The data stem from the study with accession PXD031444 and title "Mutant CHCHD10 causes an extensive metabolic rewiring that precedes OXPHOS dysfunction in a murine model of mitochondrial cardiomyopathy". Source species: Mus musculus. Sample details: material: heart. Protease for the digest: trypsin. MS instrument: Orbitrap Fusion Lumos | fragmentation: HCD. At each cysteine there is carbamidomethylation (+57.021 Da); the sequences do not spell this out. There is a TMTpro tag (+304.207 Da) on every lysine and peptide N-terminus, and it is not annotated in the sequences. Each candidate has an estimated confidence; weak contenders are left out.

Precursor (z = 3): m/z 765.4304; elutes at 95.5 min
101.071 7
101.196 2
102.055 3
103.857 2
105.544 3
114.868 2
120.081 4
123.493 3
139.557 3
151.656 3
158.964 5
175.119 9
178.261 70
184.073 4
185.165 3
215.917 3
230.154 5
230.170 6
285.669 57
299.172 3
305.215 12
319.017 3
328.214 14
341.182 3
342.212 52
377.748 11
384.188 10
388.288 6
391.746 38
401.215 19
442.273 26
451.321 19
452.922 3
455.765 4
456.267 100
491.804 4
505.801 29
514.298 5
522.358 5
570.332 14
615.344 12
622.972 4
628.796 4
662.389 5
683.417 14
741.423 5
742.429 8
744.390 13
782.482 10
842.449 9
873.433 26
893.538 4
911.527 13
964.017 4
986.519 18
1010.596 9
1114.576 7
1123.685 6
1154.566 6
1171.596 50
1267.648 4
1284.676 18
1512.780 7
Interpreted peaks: 101.071 Imm-Q, 102.055 Imm-E, 175.119 y1, 285.669 b2^2, 299.172 y5-H2O^2, 305.215 tag ion, 342.212 b3^2, 384.188 y3-NH3, 391.746 b4^2, 401.215 y3, 442.273 b1, 456.267 b5^2, 505.801 b6^2, 514.298 y4, 570.332 b2, 615.344 y5, 683.417 b3, 744.390 y6, 782.482 b4, 873.433 y7, 911.527 b5, 986.519 y8, 1010.596 b6, 1114.576 y9, 1123.685 b7, 1154.566 y10-NH3, 1171.596 y10, 1267.648 y11-NH3, 1284.676 y11, 1512.780 y13
Matches: {"HQLVEVIGQLEETLPER": "secure"}
Explained intensity: 72% | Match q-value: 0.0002 | From protein: Synemin (Synm, Q70IV5) | Protein positions: 947-963